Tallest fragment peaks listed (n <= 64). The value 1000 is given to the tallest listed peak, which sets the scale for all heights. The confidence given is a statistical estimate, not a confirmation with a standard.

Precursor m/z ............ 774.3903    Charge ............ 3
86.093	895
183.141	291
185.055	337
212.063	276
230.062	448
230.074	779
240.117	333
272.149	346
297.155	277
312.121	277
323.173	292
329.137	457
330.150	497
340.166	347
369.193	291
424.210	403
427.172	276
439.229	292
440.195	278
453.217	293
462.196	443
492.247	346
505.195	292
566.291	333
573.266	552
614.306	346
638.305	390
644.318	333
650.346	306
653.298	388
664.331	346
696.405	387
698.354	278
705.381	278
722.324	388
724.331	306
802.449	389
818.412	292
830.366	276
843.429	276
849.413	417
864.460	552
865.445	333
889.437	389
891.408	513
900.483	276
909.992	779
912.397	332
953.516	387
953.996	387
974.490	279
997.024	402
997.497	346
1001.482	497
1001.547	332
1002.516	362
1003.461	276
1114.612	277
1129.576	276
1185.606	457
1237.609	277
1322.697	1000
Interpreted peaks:
* 864.46 = y8
* 1114.61 = y10
* 1322.70 = y12
* 909.99 = y18²⁺
* 953.52 = y19²⁺
* 997.02 = y20²⁺
* 230.07 = b2
* 492.25 = y9-H2O²⁺
* 212.06 = b2-H2O
* 312.12 = b3-NH3
Peptide call: DNVSSPGGATIHALHVLESGGFR (fairly high, 90%)
Modified residues: none
Chemical formula: C100H157N31O33
Calculated mass: 2320.1560 Da
Bond coverage: 7 of 22
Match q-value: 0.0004
Source protein: Pyrroline-5-carboxylate reductase 1, mitochondrial (PYCR1, P32322)
Residues: 229-251
Taxon: Homo sapiens
Precursor neutral mass: 2320.149 Da
Residues the ladder does not order: D1-N2, P6-I11, H12-A13, L14-H15, V16-R23

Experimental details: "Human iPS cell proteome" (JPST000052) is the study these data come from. The sample originates from Homo sapiens. Experimental condition: strain: 201B7 (induced pluripotent stem cell line); material: cells. The proteins were cleaved with trypsin. Acquisition was done on TripleTOF 5600.